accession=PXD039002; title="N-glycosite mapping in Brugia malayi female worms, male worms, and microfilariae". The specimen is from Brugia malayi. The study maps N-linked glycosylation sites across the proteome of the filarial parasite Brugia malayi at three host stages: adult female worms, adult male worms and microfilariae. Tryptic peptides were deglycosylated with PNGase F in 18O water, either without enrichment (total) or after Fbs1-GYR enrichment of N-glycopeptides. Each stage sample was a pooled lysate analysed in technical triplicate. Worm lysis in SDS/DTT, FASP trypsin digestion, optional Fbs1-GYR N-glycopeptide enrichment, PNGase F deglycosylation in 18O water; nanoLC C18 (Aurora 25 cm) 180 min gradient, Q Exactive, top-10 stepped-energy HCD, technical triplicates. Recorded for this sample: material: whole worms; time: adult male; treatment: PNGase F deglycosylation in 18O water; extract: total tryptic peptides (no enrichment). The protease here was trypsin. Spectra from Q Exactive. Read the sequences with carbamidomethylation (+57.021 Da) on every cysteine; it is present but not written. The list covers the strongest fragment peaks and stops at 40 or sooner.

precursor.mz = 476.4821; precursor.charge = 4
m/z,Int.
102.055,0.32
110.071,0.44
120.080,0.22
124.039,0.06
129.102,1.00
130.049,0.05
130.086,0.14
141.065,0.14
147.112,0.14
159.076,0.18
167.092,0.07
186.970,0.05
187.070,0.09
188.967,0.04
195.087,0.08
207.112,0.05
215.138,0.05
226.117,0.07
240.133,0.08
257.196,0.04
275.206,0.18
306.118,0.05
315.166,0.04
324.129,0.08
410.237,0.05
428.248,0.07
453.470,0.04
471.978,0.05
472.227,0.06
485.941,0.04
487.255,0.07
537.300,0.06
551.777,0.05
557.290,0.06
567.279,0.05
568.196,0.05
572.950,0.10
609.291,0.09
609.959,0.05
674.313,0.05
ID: GEKIEEDEGHEIFDKK [very high, 99%]
Formula: C82H127N21O31
Calculated mass: 1901.9007 Da
Precursor error: -0.7 ppm
Bond coverage: 10 of 15
Measured neutral mass: 1901.899 Da
Residues the ladder does not order: G1-E2, G9-I12, F13-D14
Fragment assignments: 102.06 Imm-E, 110.07 Imm-H, 120.08 Imm-F, 129.10 y1-H2O, 130.09 y1-NH3, 147.11 y1, 159.08 a2, 167.09 internal GH-CO, 187.07 b2, 195.09 internal GH, 257.20 y2-H2O, 275.21 y2, 306.12 internal EGH-H2O, 315.17 b3, 324.13 internal EGH, 410.24 b4-H2O, 428.25 b4, 471.98 precursor-H2O++++, 472.23 precursor-NH3++++, 487.26 y8++, 537.30 y4, 551.78 y9++, 557.29 b5, 572.95 y14+++, 609.29 y10++